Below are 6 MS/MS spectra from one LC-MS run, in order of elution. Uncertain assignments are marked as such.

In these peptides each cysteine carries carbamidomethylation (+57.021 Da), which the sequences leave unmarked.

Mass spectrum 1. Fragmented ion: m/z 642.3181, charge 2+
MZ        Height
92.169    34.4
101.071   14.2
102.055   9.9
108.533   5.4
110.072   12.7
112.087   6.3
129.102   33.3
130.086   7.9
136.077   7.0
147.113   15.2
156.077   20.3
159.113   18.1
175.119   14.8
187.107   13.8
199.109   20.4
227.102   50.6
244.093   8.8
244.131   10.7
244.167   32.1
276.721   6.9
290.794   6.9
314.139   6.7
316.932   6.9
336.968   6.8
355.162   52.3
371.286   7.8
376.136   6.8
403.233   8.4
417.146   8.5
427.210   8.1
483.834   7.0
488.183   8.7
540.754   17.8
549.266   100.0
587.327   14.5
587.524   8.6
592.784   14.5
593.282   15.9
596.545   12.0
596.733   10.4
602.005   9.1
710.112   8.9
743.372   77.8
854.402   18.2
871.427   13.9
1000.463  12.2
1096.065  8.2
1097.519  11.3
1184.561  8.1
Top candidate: VSPEQPQDQQK
Estimated probability: 0.99
Mods: none | Elemental formula: C53H86N16O21 | Share of listed intensity explained: 66% | Cleavages seen: 7 of 10 | Neutral mass: 1282.622 Da | Order taken from the database: P6-D8
Annotated peaks: 549.266 is y9++ | 743.372 is y6 | 355.162 is internal PEQ | 227.102 is internal PE | 129.102 is y1-H2O | 199.109 is internal PE-CO | 854.402 is y7-NH3 | 159.113 is a2 | 540.754 is y9-NH3++ | 593.282 is y10++ isotope | 147.113 is y1 | 592.784 is y10++ | 101.071 is immonium Q | 871.427 is y7 | 187.107 is b2 | 1000.463 is y8 | 1097.519 is y9 | 102.055 is immonium E | 244.093 is internal QD | 403.233 is y3 | 427.210 is y7-H2O++ | 1184.561 is y10 | 130.086 is y1-NH3

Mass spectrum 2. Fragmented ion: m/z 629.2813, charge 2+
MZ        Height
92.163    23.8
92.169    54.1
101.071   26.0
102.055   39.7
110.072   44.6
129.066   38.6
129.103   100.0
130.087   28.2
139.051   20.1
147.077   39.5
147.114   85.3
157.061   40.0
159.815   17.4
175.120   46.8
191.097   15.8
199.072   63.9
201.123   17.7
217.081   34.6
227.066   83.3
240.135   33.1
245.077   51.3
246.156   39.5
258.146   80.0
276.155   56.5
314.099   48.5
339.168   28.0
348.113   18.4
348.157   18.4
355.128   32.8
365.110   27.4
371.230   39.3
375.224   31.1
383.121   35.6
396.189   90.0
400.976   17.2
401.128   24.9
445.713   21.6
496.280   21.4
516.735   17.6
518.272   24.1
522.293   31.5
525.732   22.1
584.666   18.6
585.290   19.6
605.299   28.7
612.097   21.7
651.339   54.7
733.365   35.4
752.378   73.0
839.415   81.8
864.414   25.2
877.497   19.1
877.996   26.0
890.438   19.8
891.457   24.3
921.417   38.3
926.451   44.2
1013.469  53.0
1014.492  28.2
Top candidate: EDSSSTEFVEK
Estimated probability: 0.99
Mods: none | Elemental formula: C52H80N12O24 | Share of listed intensity explained: 45% | Cleavages seen: 9 of 10 | Neutral mass: 1256.548 Da | Order taken from the database: E1-D2
Annotated peaks: 129.103 is y1-H2O | 147.114 is y1 | 227.066 is b2-H2O | 839.415 is y7 | 258.146 is y2-H2O | 752.378 is y6 | 276.155 is y2 | 651.339 is y5 | 1013.469 is y9 | 245.077 is b2 | 314.099 is b3-H2O | 926.451 is y8 | 102.055 is a1 | 217.081 is a2 | 522.293 is y4 | 375.224 is y3 | 130.087 is y1-NH3 | 401.128 is b4-H2O

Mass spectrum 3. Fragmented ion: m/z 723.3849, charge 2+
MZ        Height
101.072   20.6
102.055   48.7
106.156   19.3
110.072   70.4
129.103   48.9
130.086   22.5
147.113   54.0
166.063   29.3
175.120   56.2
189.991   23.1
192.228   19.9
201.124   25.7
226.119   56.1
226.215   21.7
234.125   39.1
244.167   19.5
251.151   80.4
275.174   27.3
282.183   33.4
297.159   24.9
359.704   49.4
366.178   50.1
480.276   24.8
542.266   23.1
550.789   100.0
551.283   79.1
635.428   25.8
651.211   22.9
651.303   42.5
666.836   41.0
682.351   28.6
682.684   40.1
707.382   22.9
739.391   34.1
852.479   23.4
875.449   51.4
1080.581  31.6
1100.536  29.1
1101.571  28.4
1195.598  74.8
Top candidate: LHDVELHQVAER
Estimated probability: 0.99
Mods: none | Elemental formula: C62H100N20O20 | Share of listed intensity explained: 35% | Cleavages seen: 6 of 11 | Neutral mass: 1444.755 Da | Order taken from the database: V4-E5, H7-E11
Annotated peaks: 251.151 is b2 | 1195.598 is y10 | 110.072 is immonium H | 175.120 is y1 | 366.178 is b3 | 102.055 is immonium E | 666.836 is y11++ | 739.391 is y6 | 1080.581 is y9 | 852.479 is y7 | 707.382 is b6 | 101.072 is immonium Q

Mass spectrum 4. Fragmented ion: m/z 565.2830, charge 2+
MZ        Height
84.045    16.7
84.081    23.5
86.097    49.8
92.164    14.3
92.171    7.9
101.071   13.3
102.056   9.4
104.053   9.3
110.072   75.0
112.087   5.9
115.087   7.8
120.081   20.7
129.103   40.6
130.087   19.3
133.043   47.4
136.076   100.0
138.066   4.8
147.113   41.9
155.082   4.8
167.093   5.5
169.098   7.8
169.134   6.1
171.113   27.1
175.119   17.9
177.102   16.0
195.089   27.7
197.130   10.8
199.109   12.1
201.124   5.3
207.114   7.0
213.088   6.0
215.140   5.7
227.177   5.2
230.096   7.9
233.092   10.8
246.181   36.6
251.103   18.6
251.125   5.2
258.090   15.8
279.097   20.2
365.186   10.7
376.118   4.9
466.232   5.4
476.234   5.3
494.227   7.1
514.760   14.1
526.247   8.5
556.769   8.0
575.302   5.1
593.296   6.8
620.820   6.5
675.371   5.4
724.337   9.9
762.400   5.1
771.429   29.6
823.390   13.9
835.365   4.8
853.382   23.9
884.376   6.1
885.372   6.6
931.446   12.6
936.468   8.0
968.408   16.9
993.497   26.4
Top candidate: TPCPVVDDVK
Estimated probability: 0.99
Mods: only the fixed ones | Elemental formula: C48H80N12O17S | Share of listed intensity explained: 33% | Cleavages seen: 7 of 9 | Neutral mass: 1128.551 Da | Order taken from the database: P4-V5
Annotated peaks: 133.043 is immonium C(cam) | 147.113 is y1 | 129.103 is y1-H2O | 246.181 is y2 | 771.429 is y7 | 171.113 is a2 | 84.081 is immonium K-NH3 | 130.087 is y1-NH3 | 514.760 is y9++ | 931.446 is y8 | 199.109 is b2 | 556.769 is parent-NH3++ | 885.372 is b8 isotope | 884.376 is b8 | 466.232 is y8++ | 476.234 is y4 | 575.302 is y5
Another precursor seems to contribute: YDEMVESMK (2+, m/z 566.24): 279.097 is b2 | 365.186 is y3 | 494.227 is y4 | 593.296 is y5 | 724.337 is y6 | 853.382 is y7 | 968.408 is y8

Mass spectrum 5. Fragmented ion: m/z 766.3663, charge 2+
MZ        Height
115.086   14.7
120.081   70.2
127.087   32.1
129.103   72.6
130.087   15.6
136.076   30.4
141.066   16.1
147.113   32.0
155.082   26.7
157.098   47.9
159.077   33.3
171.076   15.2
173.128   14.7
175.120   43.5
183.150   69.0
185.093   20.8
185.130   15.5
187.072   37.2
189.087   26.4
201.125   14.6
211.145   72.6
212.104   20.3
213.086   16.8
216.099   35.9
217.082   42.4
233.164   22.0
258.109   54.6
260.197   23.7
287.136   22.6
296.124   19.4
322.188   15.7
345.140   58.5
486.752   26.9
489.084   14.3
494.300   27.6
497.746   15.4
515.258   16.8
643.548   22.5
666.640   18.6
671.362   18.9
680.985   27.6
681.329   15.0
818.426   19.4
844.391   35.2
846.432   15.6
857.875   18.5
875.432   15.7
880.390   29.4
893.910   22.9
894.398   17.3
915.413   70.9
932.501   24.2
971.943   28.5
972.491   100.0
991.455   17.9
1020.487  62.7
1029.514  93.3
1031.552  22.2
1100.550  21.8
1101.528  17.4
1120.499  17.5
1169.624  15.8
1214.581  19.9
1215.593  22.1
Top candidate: SETGGAGPGFTFTFR
Estimated probability: 0.99
Mods: none | Elemental formula: C69H98N18O22 | Share of listed intensity explained: 35% | Cleavages seen: 10 of 14 | Neutral mass: 1530.718 Da | Order taken from the database: S1-E2, T11-T13
Annotated peaks: 972.491 is y8 | 1029.514 is y9 | 120.081 is immonium F | 345.140 is internal ETGG | 175.120 is y1 | 217.082 is b2 | 216.099 is internal TGG | 486.752 is y8++ | 189.087 is a2 | 287.136 is internal TGGA | 1215.593 is y12 isotope | 1100.550 is y10 | 212.104 is internal GPG | 1214.581 is y12 | 818.426 is y6 | 671.362 is y5 | 515.258 is y9++ | 322.188 is y2 | 875.432 is y7

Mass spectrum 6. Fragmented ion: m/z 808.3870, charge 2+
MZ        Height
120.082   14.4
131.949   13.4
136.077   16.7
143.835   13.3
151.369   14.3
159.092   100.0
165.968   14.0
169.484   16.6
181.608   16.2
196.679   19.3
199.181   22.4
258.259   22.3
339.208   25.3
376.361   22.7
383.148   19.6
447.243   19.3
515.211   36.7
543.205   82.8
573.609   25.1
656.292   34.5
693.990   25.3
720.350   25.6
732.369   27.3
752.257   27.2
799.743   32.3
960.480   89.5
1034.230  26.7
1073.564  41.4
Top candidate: THGCSILPAECKSR
Estimated probability: 0.60
Neutral mass: 1614.759 Da
Annotated peaks: 960.480 is y8 | 543.205 is b5 | 1073.564 is y9 | 656.292 is b6

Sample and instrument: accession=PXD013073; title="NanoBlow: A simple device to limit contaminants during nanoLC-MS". Sample species: Mus musculus. Sample details: material: brain tryptic digest; dose: 100 ng peptide injected. Protease: trypsin. Instrument used: Q Exactive. Fragmentation used: HCD.